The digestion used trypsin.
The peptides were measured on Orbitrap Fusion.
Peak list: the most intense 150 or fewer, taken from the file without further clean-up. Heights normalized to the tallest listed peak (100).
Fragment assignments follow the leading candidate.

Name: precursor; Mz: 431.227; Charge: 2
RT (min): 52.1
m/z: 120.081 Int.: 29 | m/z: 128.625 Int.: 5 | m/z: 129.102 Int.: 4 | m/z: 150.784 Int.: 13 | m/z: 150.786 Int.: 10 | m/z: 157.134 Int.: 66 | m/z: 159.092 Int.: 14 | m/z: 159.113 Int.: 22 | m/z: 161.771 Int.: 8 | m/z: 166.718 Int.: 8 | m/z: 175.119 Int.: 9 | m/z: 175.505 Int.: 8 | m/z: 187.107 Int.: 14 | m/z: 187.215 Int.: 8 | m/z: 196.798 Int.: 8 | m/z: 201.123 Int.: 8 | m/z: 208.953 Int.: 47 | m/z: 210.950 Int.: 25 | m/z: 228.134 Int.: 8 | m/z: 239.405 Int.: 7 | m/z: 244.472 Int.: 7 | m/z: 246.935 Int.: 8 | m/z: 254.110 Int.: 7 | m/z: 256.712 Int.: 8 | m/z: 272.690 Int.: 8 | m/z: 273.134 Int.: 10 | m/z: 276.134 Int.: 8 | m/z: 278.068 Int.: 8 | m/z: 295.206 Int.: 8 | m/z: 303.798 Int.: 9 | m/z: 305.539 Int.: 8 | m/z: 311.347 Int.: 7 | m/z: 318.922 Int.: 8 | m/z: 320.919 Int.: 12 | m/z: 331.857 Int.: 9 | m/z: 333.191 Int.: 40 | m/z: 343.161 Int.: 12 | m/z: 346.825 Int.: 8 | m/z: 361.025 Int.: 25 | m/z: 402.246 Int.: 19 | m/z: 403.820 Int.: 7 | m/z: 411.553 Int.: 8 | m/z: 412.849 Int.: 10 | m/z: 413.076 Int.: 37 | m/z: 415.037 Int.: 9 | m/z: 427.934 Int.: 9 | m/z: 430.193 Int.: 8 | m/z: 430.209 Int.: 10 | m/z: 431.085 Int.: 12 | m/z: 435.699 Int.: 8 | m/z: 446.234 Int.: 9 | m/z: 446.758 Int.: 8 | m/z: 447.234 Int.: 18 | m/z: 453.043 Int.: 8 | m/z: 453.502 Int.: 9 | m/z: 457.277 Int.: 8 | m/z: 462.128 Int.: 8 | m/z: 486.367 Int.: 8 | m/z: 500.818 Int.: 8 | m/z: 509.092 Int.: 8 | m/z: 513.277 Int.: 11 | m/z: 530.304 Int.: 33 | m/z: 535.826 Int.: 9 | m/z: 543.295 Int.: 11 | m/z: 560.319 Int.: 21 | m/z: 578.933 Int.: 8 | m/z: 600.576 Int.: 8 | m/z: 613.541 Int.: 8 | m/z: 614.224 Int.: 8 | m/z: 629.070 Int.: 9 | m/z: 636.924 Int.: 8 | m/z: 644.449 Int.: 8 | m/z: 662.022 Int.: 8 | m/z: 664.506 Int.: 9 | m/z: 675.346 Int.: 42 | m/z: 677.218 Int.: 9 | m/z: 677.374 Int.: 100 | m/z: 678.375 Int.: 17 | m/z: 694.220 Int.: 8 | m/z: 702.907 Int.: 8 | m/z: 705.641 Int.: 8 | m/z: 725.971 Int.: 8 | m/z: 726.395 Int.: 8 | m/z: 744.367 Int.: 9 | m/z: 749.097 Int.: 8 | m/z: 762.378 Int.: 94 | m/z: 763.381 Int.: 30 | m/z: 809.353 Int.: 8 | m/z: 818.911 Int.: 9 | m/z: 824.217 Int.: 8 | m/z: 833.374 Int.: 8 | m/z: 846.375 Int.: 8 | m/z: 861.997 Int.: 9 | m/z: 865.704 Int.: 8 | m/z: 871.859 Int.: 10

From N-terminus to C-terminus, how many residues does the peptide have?
A total of 7 residues.

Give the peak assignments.
y1-H2O 129.10
immonium W 159.09
a2 159.11
b2 187.11
y2 333.19
DLN internal 343.16
SDLN internal 430.19
y3 447.23
y4-NH3 543.30
y4 560.32
y5 675.35
y6-H2O 744.37
y6 762.38
y6 iso1 763.38

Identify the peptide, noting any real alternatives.
VSDLNWK
Probability correct: 0.99
Next best: none close

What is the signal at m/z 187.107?
m/z 187.107 is labelled b2, which refers to the first 2 residues (VS), charge 1+.